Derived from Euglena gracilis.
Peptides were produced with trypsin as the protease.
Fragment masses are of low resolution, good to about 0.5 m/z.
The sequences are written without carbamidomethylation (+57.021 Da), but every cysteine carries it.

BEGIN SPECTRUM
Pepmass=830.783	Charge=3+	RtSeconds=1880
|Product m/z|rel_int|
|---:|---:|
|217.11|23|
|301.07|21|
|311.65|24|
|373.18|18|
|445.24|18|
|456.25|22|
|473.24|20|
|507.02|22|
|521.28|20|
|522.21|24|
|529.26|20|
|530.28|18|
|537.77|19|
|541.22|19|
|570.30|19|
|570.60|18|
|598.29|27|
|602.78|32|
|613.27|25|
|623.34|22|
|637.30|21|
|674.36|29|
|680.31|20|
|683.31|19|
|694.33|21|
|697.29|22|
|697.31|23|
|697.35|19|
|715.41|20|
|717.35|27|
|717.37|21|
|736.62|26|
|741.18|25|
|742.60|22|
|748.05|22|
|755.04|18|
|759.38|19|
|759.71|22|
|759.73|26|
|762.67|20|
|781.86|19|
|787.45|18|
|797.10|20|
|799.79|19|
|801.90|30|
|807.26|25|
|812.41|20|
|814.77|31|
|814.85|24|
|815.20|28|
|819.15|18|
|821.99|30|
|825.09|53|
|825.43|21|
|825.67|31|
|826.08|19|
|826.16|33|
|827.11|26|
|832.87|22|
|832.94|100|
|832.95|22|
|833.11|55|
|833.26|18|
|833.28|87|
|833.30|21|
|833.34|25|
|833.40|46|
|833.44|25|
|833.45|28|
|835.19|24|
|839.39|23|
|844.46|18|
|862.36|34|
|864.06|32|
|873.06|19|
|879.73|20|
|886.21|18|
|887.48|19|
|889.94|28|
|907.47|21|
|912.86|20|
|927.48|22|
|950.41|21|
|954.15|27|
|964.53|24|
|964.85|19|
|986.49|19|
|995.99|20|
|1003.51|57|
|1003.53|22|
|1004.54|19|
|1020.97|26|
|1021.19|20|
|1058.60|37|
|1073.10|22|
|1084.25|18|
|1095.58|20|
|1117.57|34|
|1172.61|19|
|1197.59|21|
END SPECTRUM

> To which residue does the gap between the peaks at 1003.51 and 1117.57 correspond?
The residue mass of asparagine (N) is 114.04, which matches the gap of 114.06.

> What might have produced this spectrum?
TLTGKTITLEVESNDTIDNVKAK
Estimated probability: 0.98

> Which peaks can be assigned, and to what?
1003.51 y9, 825.09 parent-H2O³⁺, 1058.60 b10, 1117.57 y10, 602.78 y11²⁺, 801.90 b15²⁺, 674.36 y6, 1073.10 b20²⁺, 715.41 b7, 986.49 y9-NH3 or y18-H2O²⁺, 1172.61 b22²⁺, 373.18 b4, 787.45 y7